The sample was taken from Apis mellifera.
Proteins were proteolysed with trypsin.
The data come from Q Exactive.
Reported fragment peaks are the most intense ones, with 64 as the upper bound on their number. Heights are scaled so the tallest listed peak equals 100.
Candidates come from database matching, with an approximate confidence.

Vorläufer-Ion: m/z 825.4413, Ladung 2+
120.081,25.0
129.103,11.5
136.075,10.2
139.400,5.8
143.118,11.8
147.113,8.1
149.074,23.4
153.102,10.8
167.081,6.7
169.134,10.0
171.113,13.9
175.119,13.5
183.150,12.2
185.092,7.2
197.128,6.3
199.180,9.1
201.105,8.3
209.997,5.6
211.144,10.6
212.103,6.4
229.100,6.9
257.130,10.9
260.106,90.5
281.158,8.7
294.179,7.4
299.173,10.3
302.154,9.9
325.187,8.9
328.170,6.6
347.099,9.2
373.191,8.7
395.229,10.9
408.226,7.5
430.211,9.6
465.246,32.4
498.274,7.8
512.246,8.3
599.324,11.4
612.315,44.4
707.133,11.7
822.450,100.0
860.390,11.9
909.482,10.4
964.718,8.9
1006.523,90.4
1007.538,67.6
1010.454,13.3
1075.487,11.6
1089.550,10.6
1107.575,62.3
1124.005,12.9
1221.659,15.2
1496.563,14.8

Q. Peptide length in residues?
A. 15 residues long.

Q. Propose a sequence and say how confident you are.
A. GIMQITPSPLFGNFK
ID confidence: secure

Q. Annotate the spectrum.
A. 120.081 (imm(F)), 129.103 (y1-H2O), 143.118 (a2), 147.113 (y1), 153.102 (b2-H2O), 167.081 (int(PS-H2O)), 171.113 (b2), 183.150 (int(PL-CO)), 185.092 (int(PS)), 211.144 (int(PL)), 260.106 (int(MQ)), 294.179 (y2), 302.154 (b3), 373.191 (int(IMQ)), 395.229 (int(PSPL)), 408.226 (y3), 430.211 (b4), 465.246 (y4), 612.315 (y5), 822.450 (y7), 909.482 (y8), 1006.523 (y9), 1107.575 (y10)

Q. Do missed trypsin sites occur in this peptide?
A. No missed cleavages.

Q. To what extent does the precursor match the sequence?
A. That is an error of +2.0 ppm, since the calculated m/z is 825.4396.

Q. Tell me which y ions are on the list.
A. y1, y2, y3, y4, y5, y7, y8, y9 and y10.